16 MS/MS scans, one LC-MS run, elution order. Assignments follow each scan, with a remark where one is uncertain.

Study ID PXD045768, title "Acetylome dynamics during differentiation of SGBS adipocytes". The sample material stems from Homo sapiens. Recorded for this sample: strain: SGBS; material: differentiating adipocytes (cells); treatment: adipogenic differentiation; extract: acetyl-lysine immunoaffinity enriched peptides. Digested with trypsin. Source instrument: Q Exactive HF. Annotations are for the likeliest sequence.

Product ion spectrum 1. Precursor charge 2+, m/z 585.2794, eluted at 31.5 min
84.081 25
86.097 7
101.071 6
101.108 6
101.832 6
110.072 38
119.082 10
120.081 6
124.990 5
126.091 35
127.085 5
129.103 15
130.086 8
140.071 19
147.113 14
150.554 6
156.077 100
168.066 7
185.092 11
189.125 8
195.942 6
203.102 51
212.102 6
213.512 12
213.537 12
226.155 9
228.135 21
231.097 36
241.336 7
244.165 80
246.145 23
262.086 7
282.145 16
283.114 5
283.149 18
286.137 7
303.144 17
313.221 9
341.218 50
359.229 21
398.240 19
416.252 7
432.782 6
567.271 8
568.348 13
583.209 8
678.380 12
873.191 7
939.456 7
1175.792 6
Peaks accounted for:
- 147.11: y1 +K
- 244.17: y2 +P
- 678.38: y6
- 939.46: y8 +TC[+57.0215]
- 231.10: b2 +TE
- 129.10: y1-H2O
- 130.09: y1-NH3
- 226.16: y2-H2O
- 203.10: a2
- 84.08: imm K-NH3
- 86.10: imm L/I
- 101.11: imm K
Peptide matches:
1. TETC[+57.0215]YSAIPK [75%]

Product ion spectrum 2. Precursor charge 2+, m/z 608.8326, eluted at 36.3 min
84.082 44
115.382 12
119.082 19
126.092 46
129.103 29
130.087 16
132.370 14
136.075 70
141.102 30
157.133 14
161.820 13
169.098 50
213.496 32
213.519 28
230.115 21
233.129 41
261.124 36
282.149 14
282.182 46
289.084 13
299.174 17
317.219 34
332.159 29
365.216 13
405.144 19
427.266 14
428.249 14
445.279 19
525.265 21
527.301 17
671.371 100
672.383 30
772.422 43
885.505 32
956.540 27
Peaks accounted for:
- 317.22: y2 +K[+42.0106]K
- 445.28: y3 +Q
- 671.37: y5 +PE
- 772.42: y6 +T
- 885.51: y7 +L
- 956.54: y8 +A
- 527.30: y9^2 +P
- 261.12: b2 +YP
- 332.16: b3 +A
- 129.10: y1-H2O
- 130.09: y1-NH3
- 427.27: y3-H2O
- 428.25: y3-NH3
- 233.13: a2
- 141.10: internal-PA-CO
- 169.10: internal-PA
- 282.18: internal-PAL
- 299.17: internal-QK[+42.0106]
- 525.27: internal-PEQK[+42.0106]
- 84.08: imm K-NH3
- 126.09: imm K(ac)-NH3
- 136.08: imm Y
Peptide matches:
1. YPALTPEQK[+42.0106]K [98%]

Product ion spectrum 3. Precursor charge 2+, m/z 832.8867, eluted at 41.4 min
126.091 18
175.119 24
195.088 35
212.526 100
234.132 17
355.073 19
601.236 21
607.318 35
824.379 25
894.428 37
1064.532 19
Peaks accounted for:
- 175.12: y1 +R
- 607.32: y5
- 894.43: y8 +ATD
- 1064.53: y9 +K[+42.0106]
- 195.09: b2 +HG
- 601.24: b5 +DQY
- 824.38: precursor-NH3^2
- 126.09: imm K(ac)-NH3
Peptide matches:
1. HGDQYK[+42.0106]ATDFVADR [90%]

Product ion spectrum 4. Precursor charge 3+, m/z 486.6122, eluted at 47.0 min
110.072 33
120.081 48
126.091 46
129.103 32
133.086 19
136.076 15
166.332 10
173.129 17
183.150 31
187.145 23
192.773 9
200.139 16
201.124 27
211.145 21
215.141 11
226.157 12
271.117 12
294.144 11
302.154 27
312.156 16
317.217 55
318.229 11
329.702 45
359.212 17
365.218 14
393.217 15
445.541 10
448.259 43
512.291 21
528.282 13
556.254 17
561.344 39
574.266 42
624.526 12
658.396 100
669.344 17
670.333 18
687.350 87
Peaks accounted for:
- 317.22: y2 +K[+42.0106]K
- 448.26: y3 +M
- 561.34: y4 +L
- 658.40: y5 +P
- 329.70: y5^2
- 226.16: b2 +KP
- 574.27: b5 +SC[+57.0215]T
- 687.35: b6 +I
- 129.10: y1-H2O
- 556.25: b5-H2O
- 669.34: b6-H2O
- 183.15: internal-IP-CO
- 187.15: internal-TI-CO
- 211.15: internal-IP
- 215.14: internal-TI
- 302.15: internal-MK[+42.0106]
- 512.29: internal-PLMK[+42.0106]
- 126.09: imm K(ac)-NH3
Peptide matches:
1. KPSC[+57.0215]TIIPLMK[+42.0106]K [65%]
2. KPSC[+57.0215]TIIPLMKK[+42.0106] [30%]
These differ only in where the modification sits.

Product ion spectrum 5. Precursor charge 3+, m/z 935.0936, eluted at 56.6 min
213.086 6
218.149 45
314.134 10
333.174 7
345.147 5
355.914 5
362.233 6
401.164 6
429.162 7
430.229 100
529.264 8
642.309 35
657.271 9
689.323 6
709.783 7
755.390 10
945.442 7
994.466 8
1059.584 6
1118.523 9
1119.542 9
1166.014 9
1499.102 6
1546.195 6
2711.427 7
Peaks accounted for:
- 218.15: y2 +AK
- 333.17: y3 +D
- 430.23: y4 +P
- 642.31: y6 +PD
- 755.39: y7 +I
- 657.27: b6
- 213.09: internal-DP
- 314.13: internal-DPT
- 401.16: internal-PTDS
- 429.16: internal-DDPT
- 529.26: internal-PTDSK
- 689.32: internal-PEHIPD
Peptide matches:
1. IDDPTDSKPEDWDK[+42.0106]PEHIPDPDAK with an M+1 precursor [55%]
2. IDDPTDSK[+42.0106]PEDWDKPEHIPDPDAK with an M+1 precursor [35%]
These differ only in where the modification sits.

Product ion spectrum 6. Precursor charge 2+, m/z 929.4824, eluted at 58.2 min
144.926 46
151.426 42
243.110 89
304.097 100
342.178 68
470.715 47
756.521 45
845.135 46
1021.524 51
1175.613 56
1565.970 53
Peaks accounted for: no assignments
Peptide matches: no confident match

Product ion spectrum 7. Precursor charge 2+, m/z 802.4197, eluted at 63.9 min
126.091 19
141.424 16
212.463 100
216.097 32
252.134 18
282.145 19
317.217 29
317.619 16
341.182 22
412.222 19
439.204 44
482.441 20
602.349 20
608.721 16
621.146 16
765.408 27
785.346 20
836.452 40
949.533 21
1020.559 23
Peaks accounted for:
- 317.22: y2 +K[+42.0106]K
- 602.35: y5 +GLD
- 765.41: y6 +Y
- 836.45: y7 +A
- 949.53: y8 +I
- 1020.56: y9 +A
- 216.10: a2
- 341.18: internal-PTAA
- 126.09: imm K(ac)-NH3
Peptide matches:
1. NEPTAAAIAYGLDK[+42.0106]K [75%]
2. NEPTAAAIAYGLDKK[+42.0106] [15%]
These differ only in where the modification sits.

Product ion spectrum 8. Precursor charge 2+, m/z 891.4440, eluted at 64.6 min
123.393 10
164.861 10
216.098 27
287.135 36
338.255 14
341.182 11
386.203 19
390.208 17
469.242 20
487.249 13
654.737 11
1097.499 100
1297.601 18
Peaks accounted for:
- 390.21: y3 +SQR
- 1097.50: y9
- 1297.60: y11 +TV
- 216.10: b2 +TN
- 287.14: b3 +A
- 386.20: b4 +V
Peptide matches:
1. TNAVVTVPAYFNDSQR [90%]

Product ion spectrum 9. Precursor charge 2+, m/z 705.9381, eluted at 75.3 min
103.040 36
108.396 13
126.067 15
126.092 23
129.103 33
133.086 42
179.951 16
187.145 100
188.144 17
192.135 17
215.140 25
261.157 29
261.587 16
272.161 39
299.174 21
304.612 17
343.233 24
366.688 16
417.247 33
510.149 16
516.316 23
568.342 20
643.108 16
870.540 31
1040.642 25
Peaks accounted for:
- 261.16: y2 +NK
- 417.25: y4 +GV
- 516.32: y5 +V
- 870.54: y8 +QLI
- 1040.64: y9 +K[+42.0106]
- 215.14: b2 +TL
- 272.16: b3 +G
- 129.10: y1-H2O
- 187.15: a2
- 299.17: internal-K[+42.0106]Q
- 126.09: imm K(ac)-NH3
Peptide matches:
1. TLGVK[+42.0106]QLIVGVNK [99%]

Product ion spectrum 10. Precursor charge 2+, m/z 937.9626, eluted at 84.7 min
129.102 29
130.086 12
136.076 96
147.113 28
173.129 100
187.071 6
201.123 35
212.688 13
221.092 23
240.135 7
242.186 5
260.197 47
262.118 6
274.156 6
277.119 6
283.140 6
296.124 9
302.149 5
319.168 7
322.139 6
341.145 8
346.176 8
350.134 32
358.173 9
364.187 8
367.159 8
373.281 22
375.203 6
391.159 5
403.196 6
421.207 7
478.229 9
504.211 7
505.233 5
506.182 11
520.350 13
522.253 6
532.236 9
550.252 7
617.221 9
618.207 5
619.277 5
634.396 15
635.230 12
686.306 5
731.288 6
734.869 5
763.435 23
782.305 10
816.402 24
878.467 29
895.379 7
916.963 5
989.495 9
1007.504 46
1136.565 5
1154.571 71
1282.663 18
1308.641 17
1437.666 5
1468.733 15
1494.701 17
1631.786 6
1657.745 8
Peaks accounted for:
- 147.11: y1 +K
- 260.20: y2 +L
- 373.28: y3 +I
- 520.35: y4 +F
- 634.40: y5 +N
- 763.44: y6 +E
- 878.47: y7 +D
- 1007.50: y8 +E
- 1154.57: y9 +F
- 201.12: b2 +SI
- 364.19: b3 +Y
- 421.21: b4 +G
- 550.25: b5 +E
- 129.10: y1-H2O
- 130.09: y1-NH3
- 242.19: y2-H2O
- 989.50: y8-H2O
- 1136.57: y9-H2O
- 1308.64: y10-NH3
- 1494.70: y12-NH3
- 346.18: b3-H2O
- 403.20: b4-H2O
- 532.24: b5-H2O
- 173.13: a2
- 522.25: a5
- 187.07: internal-GE
- 221.09: internal-YG
- 262.12: internal-NF
- 277.12: internal-FE
- 350.13: internal-YGE
- 358.17: internal-GEK[+43.0058]
- 375.20: internal-NFI
- 391.16: internal-ENF
- 136.08: imm Y
Peptide matches:
1. SIYGEK[+43.0058]FEDENFILK [90%]

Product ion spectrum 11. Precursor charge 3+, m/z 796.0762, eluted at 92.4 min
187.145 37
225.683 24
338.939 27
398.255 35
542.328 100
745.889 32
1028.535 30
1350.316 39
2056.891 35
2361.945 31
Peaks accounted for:
- 542.33: y5
- 1028.54: y10
- 187.15: a2
Peptide matches:
1. TISPMVMDAK[+42.0106]AVAGNISDPGLQK with an M+1 precursor [60%]

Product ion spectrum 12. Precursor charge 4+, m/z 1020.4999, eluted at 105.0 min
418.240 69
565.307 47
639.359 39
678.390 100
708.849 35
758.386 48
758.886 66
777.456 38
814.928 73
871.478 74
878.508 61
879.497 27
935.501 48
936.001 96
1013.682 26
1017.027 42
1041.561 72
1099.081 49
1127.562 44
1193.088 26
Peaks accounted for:
- 418.24: y4
- 565.31: y5 +F
- 678.39: y6 +L
- 777.46: y7 +V
- 878.51: y8 +T
- 1041.56: y9 +Y
- 639.36: b5
- 708.85: b13^2
- 758.39: b14^2 +V
- 814.93: b15^2 +L
- 871.48: b16^2 +L
- 935.50: b17^2 +Q
- 1017.03: b18^2 +Y
- 758.89: b14^2 13C
- 936.00: b17^2 13C
Peptide matches:
1. AK[+42.0470]NPWPNVDAHSGVLLQYYGMTEM[+15.9949]NYYTVLFGVSR [25%]
2. AK[+42.0470]NPWPNVDAHSGVLLQYYGM[+15.9949]TEMNYYTVLFGVSR [15%]
These differ only in where the modification sits.

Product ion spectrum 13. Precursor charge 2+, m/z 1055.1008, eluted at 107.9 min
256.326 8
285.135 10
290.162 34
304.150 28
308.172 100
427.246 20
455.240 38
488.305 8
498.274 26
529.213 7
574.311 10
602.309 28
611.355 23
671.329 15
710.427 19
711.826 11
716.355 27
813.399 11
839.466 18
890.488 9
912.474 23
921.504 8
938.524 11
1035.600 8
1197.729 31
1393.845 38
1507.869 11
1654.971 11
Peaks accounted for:
- 488.31: y4
- 1197.73: y10
- 1393.85: y12 +PV
- 1507.87: y13 +N
- 1654.97: y14 +F
- 308.17: b3 +GLH
- 455.24: b4 +F
- 602.31: b5 +F
- 716.36: b6 +N
- 813.40: b7 +P
- 912.47: b8 +V
- 290.16: b3-H2O
- 427.25: a4
- 574.31: a5
- 285.14: internal-HF
- 498.27: internal-PVMK[+42.0106]
- 611.36: internal-PVMK[+42.0106]L
- 710.43: internal-PVMK[+42.0106]LV
Peptide matches:
1. GLHFFNPVPVMK[+42.0106]LVEVIK [90%]

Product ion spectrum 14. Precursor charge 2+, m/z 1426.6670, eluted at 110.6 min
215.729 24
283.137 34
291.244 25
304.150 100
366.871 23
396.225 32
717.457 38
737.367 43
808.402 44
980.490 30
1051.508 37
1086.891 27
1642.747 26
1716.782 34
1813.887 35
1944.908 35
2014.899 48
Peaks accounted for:
- 737.37: y7
- 808.40: y8 +A
- 980.49: y10 +TA
- 1051.51: y11 +A
Peptide matches:
1. EK[+42.0106]LC[+57.0215]YVALDFENEM[+15.9949]ATAASSSSLEK with an M+1 precursor [55%]

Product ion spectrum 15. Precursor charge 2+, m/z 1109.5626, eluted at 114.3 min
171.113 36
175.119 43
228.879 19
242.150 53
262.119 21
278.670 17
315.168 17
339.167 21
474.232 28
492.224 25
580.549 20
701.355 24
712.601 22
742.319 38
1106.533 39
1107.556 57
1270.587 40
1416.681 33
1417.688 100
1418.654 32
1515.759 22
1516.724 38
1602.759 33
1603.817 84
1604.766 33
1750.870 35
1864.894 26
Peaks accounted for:
- 175.12: y1 +R
- 474.23: y4 +SPD
- 701.36: y6 +LN
- 1416.68: y11
- 1515.76: y12 +V
- 171.11: b2 +GL
- 242.15: b3 +A
- 315.17: internal-LNS
Peptide matches:
1. GLALNFSVFYYEILNSPDR [99%]

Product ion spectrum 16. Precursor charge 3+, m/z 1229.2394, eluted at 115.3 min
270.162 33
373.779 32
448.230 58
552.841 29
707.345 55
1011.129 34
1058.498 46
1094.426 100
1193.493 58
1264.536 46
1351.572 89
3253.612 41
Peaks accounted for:
- 448.23: y3 +SWR
- 1094.43: y8
- 1193.49: y9 +V
- 1264.54: y10 +A
- 1351.57: y11 +S
- 1058.50: b9
- 707.35: b12^2 +QNL
Peptide matches:
1. DAFDRNPELQNLLLDDFFK[+42.0106]SAVENC[+57.0215]QDSWR with an M+1 precursor [60%]